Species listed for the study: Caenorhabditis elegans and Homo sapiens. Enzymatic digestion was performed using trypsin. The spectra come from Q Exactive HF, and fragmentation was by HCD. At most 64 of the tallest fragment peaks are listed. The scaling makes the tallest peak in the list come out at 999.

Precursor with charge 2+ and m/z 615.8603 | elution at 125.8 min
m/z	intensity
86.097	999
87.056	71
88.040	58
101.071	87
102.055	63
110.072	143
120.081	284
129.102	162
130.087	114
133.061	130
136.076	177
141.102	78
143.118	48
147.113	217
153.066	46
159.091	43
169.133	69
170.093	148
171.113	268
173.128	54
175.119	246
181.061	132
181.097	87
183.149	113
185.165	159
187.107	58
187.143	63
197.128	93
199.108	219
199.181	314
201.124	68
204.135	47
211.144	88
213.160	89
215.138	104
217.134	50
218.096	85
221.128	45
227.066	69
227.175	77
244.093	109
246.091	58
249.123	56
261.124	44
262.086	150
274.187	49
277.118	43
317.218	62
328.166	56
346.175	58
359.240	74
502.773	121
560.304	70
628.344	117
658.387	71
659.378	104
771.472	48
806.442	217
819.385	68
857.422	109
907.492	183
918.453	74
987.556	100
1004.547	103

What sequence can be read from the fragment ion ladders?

Precursor neutral mass is 1229.706 Da (m/z 615.8603, charge state 2+).

The y ions, taken from the C-terminus, build up from water plus a proton (19.018):
y1 147.113: +128.095 = K
y3 317.218: +170.105 = a gap that may be A + V, or G + L/I (this step gives no order)
y5 560.304: +243.086 = a gap that may be D + Q, or E + N, or G + W (this step gives no order)
y6 659.378: +99.074 = V
y7 806.442: +147.064 = F
y8 907.492: +101.050 = T
y9 1004.547: +97.055 = P
Gap from the last y ion to MH+: 226.17 = maybe L/I + L/I

From these steps alone: <226.17>PTFV<243.086><170.105>K.

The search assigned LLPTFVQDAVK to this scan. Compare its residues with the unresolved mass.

226.17: LL, 226.168 by calculation
243.086: QD, 243.086 by calculation
170.105: AV, 170.106 by calculation
Total: 1229.702 Da calculated, 1229.706 Da from the precursor.

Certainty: 99%
What each peak is: 147.113: y1; 317.218: y3; 560.304: y5; 659.378: y6; 806.442: y7; 907.492: y8; 1004.547: y9; 502.773: y9 2+; 227.175: b2; 129.102: y1-H2O; 130.087: y1-NH3; 199.181: a2; 328.166: int. PTF-H2O; 346.175: int. PTF; 86.097: imm. L/I; 88.040: imm. D; 101.071: imm. Q; 120.081: imm. F